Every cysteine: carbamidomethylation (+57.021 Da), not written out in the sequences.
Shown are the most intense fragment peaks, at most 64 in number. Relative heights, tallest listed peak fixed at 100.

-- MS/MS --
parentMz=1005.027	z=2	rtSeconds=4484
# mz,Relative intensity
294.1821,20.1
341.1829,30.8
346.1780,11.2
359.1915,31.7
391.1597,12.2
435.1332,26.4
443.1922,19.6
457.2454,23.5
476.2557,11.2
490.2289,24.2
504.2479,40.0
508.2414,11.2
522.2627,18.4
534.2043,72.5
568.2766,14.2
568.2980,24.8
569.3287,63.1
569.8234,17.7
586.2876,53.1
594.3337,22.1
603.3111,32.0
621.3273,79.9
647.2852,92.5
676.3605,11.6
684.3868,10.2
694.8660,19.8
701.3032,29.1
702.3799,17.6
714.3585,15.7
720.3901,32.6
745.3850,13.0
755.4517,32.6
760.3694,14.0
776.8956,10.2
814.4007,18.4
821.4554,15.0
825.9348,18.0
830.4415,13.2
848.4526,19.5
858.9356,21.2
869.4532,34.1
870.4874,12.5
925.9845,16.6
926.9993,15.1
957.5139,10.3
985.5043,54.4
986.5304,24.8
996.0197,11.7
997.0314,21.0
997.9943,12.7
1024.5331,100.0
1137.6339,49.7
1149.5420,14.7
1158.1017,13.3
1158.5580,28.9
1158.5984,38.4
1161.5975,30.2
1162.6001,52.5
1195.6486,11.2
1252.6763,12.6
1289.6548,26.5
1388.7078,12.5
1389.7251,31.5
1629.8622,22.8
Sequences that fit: no confident match

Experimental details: Sample: Adineta vaga. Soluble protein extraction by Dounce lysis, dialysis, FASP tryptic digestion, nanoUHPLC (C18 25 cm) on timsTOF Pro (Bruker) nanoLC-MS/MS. The sample: material: whole animal soluble protein extract. Protease: trypsin. Instrument | timsTOF Pro.